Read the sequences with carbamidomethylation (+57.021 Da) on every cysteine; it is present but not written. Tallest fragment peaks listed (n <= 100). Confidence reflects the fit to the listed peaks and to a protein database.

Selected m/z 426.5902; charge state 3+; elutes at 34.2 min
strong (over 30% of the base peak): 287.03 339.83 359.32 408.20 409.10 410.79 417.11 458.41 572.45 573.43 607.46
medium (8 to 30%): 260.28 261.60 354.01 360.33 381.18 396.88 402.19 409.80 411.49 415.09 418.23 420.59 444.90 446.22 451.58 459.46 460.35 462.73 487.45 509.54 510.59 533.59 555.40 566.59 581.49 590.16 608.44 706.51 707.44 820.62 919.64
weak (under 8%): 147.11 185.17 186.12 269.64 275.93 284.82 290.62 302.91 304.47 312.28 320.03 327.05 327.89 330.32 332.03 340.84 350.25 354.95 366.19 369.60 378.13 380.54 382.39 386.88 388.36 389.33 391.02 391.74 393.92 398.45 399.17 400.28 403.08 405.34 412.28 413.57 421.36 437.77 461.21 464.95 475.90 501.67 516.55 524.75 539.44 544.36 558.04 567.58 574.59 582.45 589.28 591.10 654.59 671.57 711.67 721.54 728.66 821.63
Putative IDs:
- VLHEAGVNVVLK [firm, 99%]
Modified residues: none
Formula: C58H100N16O16
Monoisotopic mass: 1276.7503 Da
Explained intensity: 40%
Protein's organism: Acanthamoeba castellanii
Neutral mass: 1276.749 Da
Stretches of unproven order: E4-G6
Explained peaks: 572.45 is y5 | 607.46 is b6 | 359.32 is y3 | 458.41 is y4 | 287.03 is y5++ | 573.43 is y5 iso1 | 410.79 is b8++ | 590.16 is y11++ | 460.35 is b9++ | 706.51 is b7 | 354.01 is b7++ | 533.59 is y10++ | 608.44 is b6 iso1 | 260.28 is y2 | 360.33 is y3 iso1 | 707.44 is b7 iso1 | 555.40 is y5-NH3 | 820.62 is b8 | 919.64 is b9 | 566.59 is b11++ | 350.25 is b3 | 147.11 is y1 | 671.57 is y6 | 464.95 is y9++

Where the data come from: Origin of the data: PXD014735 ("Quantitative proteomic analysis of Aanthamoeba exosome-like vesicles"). Species: Acanthamoeba castellanii. The study characterises extracellular vesicles released by the free-living amoeba Acanthamoeba castellanii and tests their effects on host cells. Vesicles purified from culture supernatant were profiled by label-free LC-MS/MS proteomics in a single run. Recorded for this sample: strain: ATCC 30010; material: extracellular vesicles from culture supernatant; medium: PYG medium (proteose peptone yeast extract glucose); extract: exosome-like vesicle protein, trypsin digest, desalted. Digested with trypsin. Instrument used: LTQ Orbitrap. Fragmentation used: CID. Expect fragment mass errors of up to 0.5 m/z.